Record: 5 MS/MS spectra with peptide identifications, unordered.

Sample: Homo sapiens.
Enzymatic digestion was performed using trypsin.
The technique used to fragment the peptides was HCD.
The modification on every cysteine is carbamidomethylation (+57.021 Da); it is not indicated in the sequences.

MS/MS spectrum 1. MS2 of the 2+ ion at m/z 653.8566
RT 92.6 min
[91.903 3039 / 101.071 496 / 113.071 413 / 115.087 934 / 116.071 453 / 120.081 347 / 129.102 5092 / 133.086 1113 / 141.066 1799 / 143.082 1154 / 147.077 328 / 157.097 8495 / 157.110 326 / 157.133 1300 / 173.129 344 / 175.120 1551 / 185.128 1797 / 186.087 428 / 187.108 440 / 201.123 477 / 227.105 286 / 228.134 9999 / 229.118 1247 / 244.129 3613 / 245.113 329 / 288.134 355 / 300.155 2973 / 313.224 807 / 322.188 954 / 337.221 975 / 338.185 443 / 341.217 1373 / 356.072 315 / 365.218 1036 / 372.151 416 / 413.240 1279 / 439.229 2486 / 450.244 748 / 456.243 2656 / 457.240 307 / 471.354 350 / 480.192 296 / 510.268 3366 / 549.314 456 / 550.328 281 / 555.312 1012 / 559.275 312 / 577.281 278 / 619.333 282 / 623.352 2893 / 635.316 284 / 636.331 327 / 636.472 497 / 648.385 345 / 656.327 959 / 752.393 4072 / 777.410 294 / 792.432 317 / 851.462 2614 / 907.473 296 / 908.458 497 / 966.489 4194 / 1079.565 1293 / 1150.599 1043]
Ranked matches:
#1 [+43.0058]-LALDVEIATYR | very strong, 99%
Marked peaks: a1 = 129.102, b1 = 157.097, int. AL-CO = 157.133, y1 = 175.120, int. AL = 185.128, int. LD-CO = 201.123, b2 = 228.134, int. LD = 229.118, int. ALD = 300.155, a3 = 313.224, y2 = 338.185, b3 = 341.217, int. VEIA = 413.240, y3 = 439.229, b4 = 456.243, y4 = 510.268, b5 = 555.312, y5 = 623.352, y6 = 752.393, y7 = 851.462, y8 = 966.489, y9 = 1079.565, y10 = 1150.599

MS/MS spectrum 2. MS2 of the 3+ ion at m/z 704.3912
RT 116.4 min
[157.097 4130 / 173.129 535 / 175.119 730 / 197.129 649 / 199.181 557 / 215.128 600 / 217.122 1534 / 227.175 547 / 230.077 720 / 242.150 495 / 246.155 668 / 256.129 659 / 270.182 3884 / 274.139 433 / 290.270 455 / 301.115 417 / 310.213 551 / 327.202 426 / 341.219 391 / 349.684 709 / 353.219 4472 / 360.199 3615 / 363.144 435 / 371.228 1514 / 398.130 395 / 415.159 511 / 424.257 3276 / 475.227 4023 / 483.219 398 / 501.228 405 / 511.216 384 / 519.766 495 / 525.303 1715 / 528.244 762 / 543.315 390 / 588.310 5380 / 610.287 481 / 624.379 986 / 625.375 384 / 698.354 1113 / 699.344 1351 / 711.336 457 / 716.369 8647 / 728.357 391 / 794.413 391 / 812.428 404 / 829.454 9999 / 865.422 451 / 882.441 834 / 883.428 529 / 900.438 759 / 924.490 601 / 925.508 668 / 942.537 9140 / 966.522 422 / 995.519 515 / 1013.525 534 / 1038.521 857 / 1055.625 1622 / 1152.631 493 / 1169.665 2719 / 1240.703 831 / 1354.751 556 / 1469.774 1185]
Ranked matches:
#1 [+43.0058]-ILTATVDNANILLQIDNAR | very strong, 99%
Marked peaks: b1 = 157.097, y1 = 175.119, int. IL-CO = 199.181, int. IL = 227.175, int. DN = 230.077, int. LQ = 242.150, y2 = 246.155, int. TAT-H2O = 256.129, b2 = 270.182, int. TAT = 274.139, int. DNA = 301.115, int. NIL = 341.219, y6-H2O 2+ = 349.684, b3-H2O = 353.219, y3 = 360.199, b3 = 371.228, int. DNAN = 415.159, b4-H2O = 424.257, y4 = 475.227, b5-H2O = 525.303, b5 = 543.315, y5 = 588.310, y6-H2O = 698.354, y6-NH3 = 699.344, y6 = 716.369, y7-NH3 = 812.428, y7 = 829.454, y8-NH3 = 925.508, y8 = 942.537, b10-H2O = 1038.521, y9 = 1055.625, y10-NH3 = 1152.631, y10 = 1169.665, y11 = 1240.703, y12 = 1354.751, y13 = 1469.774

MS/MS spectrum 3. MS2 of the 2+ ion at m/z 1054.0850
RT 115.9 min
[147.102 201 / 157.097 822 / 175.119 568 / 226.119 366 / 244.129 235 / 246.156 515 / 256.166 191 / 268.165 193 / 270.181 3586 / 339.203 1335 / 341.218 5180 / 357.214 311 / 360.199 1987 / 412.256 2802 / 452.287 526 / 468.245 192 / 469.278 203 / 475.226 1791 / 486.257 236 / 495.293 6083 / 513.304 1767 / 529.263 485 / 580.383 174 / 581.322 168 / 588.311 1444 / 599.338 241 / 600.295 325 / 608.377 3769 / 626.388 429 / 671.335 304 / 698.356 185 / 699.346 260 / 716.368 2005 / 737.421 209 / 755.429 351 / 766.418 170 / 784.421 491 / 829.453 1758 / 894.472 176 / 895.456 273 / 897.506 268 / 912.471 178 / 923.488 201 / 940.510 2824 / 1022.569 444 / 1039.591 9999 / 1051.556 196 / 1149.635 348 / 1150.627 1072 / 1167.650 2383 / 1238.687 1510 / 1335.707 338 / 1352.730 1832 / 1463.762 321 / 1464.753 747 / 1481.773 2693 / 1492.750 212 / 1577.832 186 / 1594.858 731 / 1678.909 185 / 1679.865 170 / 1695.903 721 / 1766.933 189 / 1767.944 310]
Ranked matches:
#1 [+43.0058]-IIAATIENAQPILQIDNAR | very strong, 99%
Marked peaks: b1 = 157.097, y1 = 175.119, int. QP = 226.119, int. AAT = 244.129, y2 = 246.156, int. IAA = 256.166, b2 = 270.181, int. QPI = 339.203, b3 = 341.218, int. IAAT = 357.214, y3 = 360.199, b4 = 412.256, int. QPIL = 452.287, y4 = 475.226, b5-H2O = 495.293, b5 = 513.304, y5 = 588.311, b6-H2O = 608.377, b6 = 626.388, y6-H2O = 698.356, y6-NH3 = 699.346, y6 = 716.368, b7-H2O = 737.421, b7 = 755.429, y7 = 829.453, b9-NH3 = 923.488, b9 = 940.510, y9-NH3 = 1022.569, y9 = 1039.591, y10-H2O = 1149.635, y10-NH3 = 1150.627, y10 = 1167.650, y11 = 1238.687, y12-NH3 = 1335.707, y12 = 1352.730, y13-H2O = 1463.762, y13-NH3 = 1464.753, y13 = 1481.773, y14-NH3 = 1577.832, y14 = 1594.858, y15 = 1695.903, y16 = 1766.933, y16 isotope = 1767.944

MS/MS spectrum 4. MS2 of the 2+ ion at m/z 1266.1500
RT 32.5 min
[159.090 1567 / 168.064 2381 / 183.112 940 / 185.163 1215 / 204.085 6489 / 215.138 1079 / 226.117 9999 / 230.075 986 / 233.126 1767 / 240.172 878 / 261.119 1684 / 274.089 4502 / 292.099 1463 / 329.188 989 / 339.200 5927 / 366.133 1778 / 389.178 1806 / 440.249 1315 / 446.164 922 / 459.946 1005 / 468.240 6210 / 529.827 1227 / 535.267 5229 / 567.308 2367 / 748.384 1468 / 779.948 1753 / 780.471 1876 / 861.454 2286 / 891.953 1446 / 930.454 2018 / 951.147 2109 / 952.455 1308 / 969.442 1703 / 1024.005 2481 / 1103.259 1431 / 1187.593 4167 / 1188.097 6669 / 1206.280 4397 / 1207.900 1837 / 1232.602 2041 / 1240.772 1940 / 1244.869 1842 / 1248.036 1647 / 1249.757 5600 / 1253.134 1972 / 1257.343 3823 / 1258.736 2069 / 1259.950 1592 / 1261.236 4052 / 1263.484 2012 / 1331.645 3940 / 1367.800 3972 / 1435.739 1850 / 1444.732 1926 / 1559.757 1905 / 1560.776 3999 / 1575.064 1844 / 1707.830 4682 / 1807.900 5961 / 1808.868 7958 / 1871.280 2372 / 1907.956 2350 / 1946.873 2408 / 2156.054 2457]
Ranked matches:
#1 GVPQIEVTFDIDAN[+0.9840]GILNVTATDK | strong, 90%
Marked peaks: y5 = 535.267, y7 = 748.384, y8 = 861.454, y22 2+ = 1188.097, y15 = 1560.776, y16 = 1707.830, y17 = 1808.868, y18 = 1907.956

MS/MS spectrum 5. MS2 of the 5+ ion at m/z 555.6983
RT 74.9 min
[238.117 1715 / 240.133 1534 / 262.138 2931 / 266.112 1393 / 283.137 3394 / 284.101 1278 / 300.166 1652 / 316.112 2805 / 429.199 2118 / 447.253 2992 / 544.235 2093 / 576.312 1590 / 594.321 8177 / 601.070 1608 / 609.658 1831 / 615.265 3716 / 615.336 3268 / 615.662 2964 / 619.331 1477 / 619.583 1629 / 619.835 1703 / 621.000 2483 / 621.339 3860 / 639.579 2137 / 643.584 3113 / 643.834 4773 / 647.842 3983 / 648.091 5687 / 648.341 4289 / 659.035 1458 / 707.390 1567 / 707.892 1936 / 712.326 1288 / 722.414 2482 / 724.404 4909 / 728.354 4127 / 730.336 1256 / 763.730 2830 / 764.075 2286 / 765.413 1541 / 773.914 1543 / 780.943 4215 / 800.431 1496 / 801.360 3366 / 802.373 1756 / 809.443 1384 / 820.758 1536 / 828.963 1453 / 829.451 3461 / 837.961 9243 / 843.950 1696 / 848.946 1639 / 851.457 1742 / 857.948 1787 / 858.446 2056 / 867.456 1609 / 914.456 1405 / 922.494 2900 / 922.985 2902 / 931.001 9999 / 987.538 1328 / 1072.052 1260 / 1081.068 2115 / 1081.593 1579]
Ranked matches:
#1 SVNGKEDAIWNLLRQAQEKFGKDK | very strong, 99%
Marked peaks: y2 = 262.138, b3-H2O = 283.137, int. IW = 300.166, int. EDA = 316.112, y4 = 447.253, y5-H2O = 576.312, y5 = 594.321, y15 3+ = 621.000, y15 3+ isotope = 621.339, b7-H2O = 712.326, y6 = 722.414, y12 2+ = 724.404, b7 = 730.336, y19 3+ = 763.730, y13 2+ = 780.943, b8 = 801.360, y14-H2O 2+ = 828.963, y14-NH3 2+ = 829.451, y14 2+ = 837.961, y7 = 851.457, b9 = 914.456, y15-NH3 2+ = 922.494, y15 2+ = 931.001, y16 2+ = 987.538, y18-NH3 2+ = 1072.052